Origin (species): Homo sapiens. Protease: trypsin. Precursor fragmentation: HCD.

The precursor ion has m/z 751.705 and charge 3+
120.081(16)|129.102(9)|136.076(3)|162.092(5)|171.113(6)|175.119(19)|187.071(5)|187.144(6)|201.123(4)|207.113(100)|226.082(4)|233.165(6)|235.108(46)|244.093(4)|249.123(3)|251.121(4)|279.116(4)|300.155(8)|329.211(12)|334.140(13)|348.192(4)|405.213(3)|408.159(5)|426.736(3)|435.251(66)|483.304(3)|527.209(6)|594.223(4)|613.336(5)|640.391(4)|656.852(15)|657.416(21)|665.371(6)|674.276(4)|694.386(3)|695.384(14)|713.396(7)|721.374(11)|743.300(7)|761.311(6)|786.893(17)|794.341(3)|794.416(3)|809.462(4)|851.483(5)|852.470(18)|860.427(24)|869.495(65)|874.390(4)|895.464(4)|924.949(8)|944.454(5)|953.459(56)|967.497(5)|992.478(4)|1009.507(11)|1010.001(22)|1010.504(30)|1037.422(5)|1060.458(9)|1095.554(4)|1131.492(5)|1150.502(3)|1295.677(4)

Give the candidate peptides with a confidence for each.
SFIGEFMESLQDPDLNVRR (99%)

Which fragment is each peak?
[(175.119, "y_1"), (657.416, "y_5"), (329.211, "y_5^2+"), (869.495, "y_7"), (435.251, "y_7^2+"), (613.336, "y_10^2+"), (656.852, "y_11^2+"), (721.374, "y_12^2+"), (786.893, "y_13^2+"), (860.427, "y_14^2+"), (924.949, "y_15^2+"), (953.459, "y_16^2+"), (1010.001, "y_17^2+"), (235.108, "b_2"), (348.192, "b_3"), (405.213, "b_4"), (640.391, "y_5-17"), (851.483, "y_7-18"), (852.470, "y_7-17"), (426.736, "y_7-17^2+"), (967.497, "y_8-17"), (1095.554, "y_9-17"), (1295.677, "y_11-17"), (944.454, "y_16-18^2+"), (207.113, "a_2"), (171.113, "internal IG"), (187.071, "internal GE"), (201.123, "internal SL"), (244.093, "internal QD"), (251.121, "internal FM-28"), (279.116, "internal FM"), (300.155, "internal IGE"), (334.140, "internal GEF"), (408.159, "internal EFM"), (483.304, "internal LNVR"), (695.384, "internal PDLNVR"), (120.081, "imm F"), (1010.504, "y_17^2+ isotope")]

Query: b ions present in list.
b2, b3 and b4.

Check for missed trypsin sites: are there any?
Uncut after R18; total 1.

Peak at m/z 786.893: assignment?
The signal at m/z 786.893 corresponds to y_13^2+, namely the last 13 residues (MESLQDPDLNVRR), charge 2+.